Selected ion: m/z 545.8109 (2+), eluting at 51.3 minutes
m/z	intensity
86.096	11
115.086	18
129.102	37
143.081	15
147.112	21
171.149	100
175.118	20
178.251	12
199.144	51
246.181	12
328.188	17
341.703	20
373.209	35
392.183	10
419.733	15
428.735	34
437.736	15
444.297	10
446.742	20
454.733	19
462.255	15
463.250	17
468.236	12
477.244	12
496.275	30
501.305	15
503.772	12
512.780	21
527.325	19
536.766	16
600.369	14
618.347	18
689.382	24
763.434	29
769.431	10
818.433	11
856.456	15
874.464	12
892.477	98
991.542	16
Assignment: VVEYVKPEK (99%)
PTMs: none
Elemental formula: C51H83N11O15
Monoisotopic mass: 1089.6070 Da
Intensity explained: 57%
Bond coverage: 7 of 8
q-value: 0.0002
Precursor neutral mass: 1089.607 Da
Residues the ladder does not order: P7-E8
Peak labels: y1-H2O at 129.10; y1 at 147.11; a2 at 171.15; b2 at 199.14; b3 at 328.19; y3 at 373.21; VEY internal at 392.18; y7-H2O++ at 437.74; y7++ at 446.74; y8++ at 496.28; y4 at 501.31; y5 at 600.37; y6 at 763.43; y7-H2O at 874.46; y7 at 892.48; y8 at 991.54

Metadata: Conditions of this sample: organism: Saccharomyces cerevisiae. Peptides were produced with trypsin as the protease. Ions fragmented via HCD.